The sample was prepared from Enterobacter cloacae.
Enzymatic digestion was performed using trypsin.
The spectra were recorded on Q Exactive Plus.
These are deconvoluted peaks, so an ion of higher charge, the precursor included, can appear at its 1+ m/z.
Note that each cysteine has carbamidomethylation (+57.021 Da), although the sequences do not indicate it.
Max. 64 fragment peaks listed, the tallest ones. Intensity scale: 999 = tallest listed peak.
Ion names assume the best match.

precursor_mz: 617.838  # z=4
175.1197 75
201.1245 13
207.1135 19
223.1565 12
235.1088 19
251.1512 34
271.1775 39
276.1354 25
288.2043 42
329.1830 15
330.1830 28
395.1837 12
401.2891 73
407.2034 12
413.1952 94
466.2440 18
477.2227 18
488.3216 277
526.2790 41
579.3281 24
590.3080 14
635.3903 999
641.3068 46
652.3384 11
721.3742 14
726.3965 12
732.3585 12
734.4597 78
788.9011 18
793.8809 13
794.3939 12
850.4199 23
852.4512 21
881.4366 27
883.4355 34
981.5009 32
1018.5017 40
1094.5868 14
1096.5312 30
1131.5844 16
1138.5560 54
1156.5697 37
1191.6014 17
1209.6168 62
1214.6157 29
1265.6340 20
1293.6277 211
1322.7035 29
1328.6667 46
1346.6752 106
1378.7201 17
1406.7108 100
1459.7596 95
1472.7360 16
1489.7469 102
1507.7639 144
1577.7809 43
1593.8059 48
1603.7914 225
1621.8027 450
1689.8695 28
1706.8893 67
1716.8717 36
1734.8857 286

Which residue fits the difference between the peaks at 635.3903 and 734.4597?
The residue matching the gap of 99.0694 is valine (V), residue mass 99.0684.

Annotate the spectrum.
175.12 [y1]; 201.12 [internal SI]; 207.11 [internal FS-CO]; 223.16 [internal HL-CO]; 235.11 [internal FS]; 251.15 [internal HL]; 271.18 [y2-NH3]; 276.14 [b2]; 288.20 [y2]; 329.18 [internal ITN]; 395.18 [b3-H2O]; 401.29 [y3]; 413.20 [b3]; 466.24 [internal HITN]; 477.22 [b8-NH3 2+]; 488.32 [y4]; 526.28 [b4]; 635.39 [y5]; 641.31 [b5]; 734.46 [y6]; 883.44 [b7]; 1138.56 [b10-H2O]; 1156.57 [b10]; 1265.63 [a11]; 1293.63 [b11]; 1378.72 [a12]; 1406.71 [b12]; 1489.75 [b13-H2O]; 1507.76 [b13]; 1593.81 [a14]; 1603.79 [b14-H2O]; 1621.80 [b14]; 1706.89 [a15]; 1716.87 [b15-H2O]; 1734.89 [b15]

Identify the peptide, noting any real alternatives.
1. FQHLDLESSVHITNLVFSILR | 99%

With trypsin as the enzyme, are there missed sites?
Missed cleavages: none.

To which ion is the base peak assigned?
That's y5 at m/z 635.3903, in other words the last 5 residues (FSILR), charge 1+.

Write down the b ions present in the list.
b2, b3, b4, b5, b7, b10, b11, b12, b13, b14 and b15.

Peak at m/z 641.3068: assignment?
The signal at m/z 641.3068 corresponds to b5, namely the first 5 residues (FQHLD), charge 1+.